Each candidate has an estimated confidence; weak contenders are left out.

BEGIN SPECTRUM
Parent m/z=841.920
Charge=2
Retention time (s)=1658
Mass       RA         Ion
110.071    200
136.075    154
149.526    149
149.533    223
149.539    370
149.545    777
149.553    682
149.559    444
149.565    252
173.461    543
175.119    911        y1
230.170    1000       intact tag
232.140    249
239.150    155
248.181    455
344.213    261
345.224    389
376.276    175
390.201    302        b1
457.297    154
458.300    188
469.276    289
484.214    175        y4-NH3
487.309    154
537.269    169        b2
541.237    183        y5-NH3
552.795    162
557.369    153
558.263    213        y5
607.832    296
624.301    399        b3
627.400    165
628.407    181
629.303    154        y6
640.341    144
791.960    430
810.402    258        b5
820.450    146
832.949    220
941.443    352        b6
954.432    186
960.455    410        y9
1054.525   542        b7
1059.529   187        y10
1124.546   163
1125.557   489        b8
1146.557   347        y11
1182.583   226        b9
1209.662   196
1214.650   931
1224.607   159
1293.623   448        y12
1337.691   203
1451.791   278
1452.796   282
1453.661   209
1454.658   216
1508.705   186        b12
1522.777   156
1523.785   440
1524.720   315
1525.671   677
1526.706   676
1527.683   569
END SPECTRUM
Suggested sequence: [TMT6plex]-C[Carbamidomethyl]FSVSMLAGPNDR [90%]
Modifications: a TMT 6/10/11-plex tag on the N-terminus and carbamidomethylation on C1
Formula: C68[13C]4H116N19[15N]O22S2
Bonds covered: 10 of 12
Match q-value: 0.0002
Taxon: Homo sapiens
Neutral mass: 1681.825 Da

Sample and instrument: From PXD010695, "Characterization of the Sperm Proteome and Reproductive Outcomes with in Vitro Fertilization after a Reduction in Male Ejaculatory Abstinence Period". The sample was prepared from Homo sapiens. Experimental condition: material: sperm from semen; clinical group: normal. Proteins were cut into peptides with trypsin. Mass spectrometer Orbitrap Fusion, fragmentation HCD.